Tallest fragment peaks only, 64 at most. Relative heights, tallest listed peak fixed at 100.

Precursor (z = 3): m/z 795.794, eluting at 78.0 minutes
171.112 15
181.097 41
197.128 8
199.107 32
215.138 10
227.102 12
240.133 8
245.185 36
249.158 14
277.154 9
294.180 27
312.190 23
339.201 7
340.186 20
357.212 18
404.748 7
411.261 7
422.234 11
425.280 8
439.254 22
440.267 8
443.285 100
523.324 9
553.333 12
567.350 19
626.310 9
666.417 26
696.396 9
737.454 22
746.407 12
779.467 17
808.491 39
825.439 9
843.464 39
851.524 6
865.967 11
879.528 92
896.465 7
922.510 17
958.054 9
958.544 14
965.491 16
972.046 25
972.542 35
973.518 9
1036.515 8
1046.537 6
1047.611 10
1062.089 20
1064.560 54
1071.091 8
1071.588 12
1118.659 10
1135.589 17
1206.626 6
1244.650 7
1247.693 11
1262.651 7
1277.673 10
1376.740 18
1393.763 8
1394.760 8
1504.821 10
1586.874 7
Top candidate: KVEPVIAAAPAAEEKPEIVPTLL
Reliability: 99%
Next best: -
Mods: none
Explained intensity: 70%
Protein: Uncharacterized protein (A0A7M7IMA8)
Organism: Nasonia vitripennis
Stretches of unproven order: K1-E3, P4-V5, P10-A11, P16-E17, P20-T21
Fragment assignments:
443.29 y4
879.53 b9
181.10 int(PT-H2O)
808.49 b8
245.19 y2
972.54 b19++ isotope
199.11 int(PT)
294.18 int(PTL-H2O)
666.42 b6
972.05 b19++
312.19 int(PTL)
737.45 b7
439.25 int(EPVI)
1062.09 b21-H2O++
340.19 b3-NH3
1376.74 b14
357.21 b3
922.51 b18++
171.11 int(PT-CO)
553.33 b5
227.10 int(EP)
1071.59 b21++ isotope
1247.69 b13
865.97 b17++
1118.66 b12
1047.61 b11
215.14 int(TL)
1504.82 b15
626.31 int(PAAEEK)
696.40 y13-H2O++
523.32 int(PVIAAA)
197.13 int(PV)
440.27 b9++
1071.09 b21++
240.13 int(AAP)
404.75 b8++
411.26 int(IVPT)
339.20 b3-H2O

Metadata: Species: Nasonia vitripennis. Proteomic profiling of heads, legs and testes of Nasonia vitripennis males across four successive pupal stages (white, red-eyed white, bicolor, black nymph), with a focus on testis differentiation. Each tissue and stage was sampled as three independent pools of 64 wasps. The peptides come from proteins digested with trypsin. Run on Q Exactive HF.